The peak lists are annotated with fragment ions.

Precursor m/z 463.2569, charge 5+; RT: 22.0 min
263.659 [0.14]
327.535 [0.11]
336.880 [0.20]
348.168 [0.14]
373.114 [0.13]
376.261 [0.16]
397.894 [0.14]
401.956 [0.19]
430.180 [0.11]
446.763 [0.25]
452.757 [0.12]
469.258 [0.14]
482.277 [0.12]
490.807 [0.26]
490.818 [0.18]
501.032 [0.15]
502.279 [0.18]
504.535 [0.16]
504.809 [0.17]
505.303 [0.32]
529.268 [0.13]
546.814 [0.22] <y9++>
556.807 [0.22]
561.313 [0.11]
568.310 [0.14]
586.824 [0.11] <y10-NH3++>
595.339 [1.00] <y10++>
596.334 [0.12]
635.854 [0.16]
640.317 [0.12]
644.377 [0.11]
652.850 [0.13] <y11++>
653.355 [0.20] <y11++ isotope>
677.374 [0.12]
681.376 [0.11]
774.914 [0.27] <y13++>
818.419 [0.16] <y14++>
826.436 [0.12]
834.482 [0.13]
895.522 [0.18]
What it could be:
  AQVHLKSPFDPDNKRVKGIY - very likely
Elemental formula: C105H166N30O29 | Monoisotopic mass: 2311.2437 Da | Precursor error: +1.9 ppm | Share of listed intensity explained: 29% | Species: Mus musculus | Neutral mass: 2311.248 Da | Order not shown by the fragments: A1-K6, P8-F9, D12-Y20

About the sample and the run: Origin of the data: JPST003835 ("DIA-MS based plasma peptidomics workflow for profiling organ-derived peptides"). Origin (species): Mus musculus. Sample conditions: material: liver; extract: endogenous peptide extract. No protease was added before measurement. Recorded on timsTOF HT.